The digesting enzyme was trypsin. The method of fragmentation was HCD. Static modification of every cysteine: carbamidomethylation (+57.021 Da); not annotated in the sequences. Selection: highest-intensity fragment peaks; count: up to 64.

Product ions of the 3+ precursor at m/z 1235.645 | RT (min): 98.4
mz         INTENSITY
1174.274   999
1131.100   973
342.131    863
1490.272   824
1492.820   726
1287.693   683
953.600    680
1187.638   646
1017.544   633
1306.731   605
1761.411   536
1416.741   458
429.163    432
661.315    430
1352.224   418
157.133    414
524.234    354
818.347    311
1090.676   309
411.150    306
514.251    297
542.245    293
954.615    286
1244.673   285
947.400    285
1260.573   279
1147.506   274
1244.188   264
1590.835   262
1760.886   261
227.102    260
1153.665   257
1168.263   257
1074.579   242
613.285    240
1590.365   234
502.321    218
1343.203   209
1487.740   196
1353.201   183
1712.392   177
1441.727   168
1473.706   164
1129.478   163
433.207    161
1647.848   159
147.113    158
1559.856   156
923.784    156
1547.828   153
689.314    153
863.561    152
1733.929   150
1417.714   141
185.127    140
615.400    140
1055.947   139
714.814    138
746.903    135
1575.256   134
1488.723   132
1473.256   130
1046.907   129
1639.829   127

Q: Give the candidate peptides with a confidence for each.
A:
1) ALPEDSLFEESLINLGQDQIWSEHPLQIELLK	0.99

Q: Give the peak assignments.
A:
y1+	147.113
y4+	502.321
y5+	615.400
y8+	953.600
y9+	1090.676
y11+	1306.731
y12+	1492.820
y12++	746.903
y14+	1733.929
y17++	1017.544
y19++	1131.100
y20++	1187.638
y21++	1244.188
y22++	1287.693
y23++	1352.224
y24++	1416.741
y25++	1490.272
y27++	1590.365
y28++	1647.848
y29++	1712.392
y30++	1760.886
b2+	185.127
b6+	613.285
y23-H2O++	1343.203
a2+	157.133
int PE	227.102
int PED	342.131
int PEDS	429.163
int PEDSL	542.245
int PEDSLF	689.314

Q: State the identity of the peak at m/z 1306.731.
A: The signal at m/z 1306.731 corresponds to y11+, namely the last 11 residues (SEHPLQIELLK), charge 1+.

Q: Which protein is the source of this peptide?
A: Protein DOP1B (DOP1B, Q9Y3R5), residues 1412 to 1443.

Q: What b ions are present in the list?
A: b2 and b6.

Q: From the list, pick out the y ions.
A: y1, y4, y5, y8, y9, y11, y12, y14, y17, y19, y20, y21, y22, y23, y24, y25, y27, y28, y29 and y30.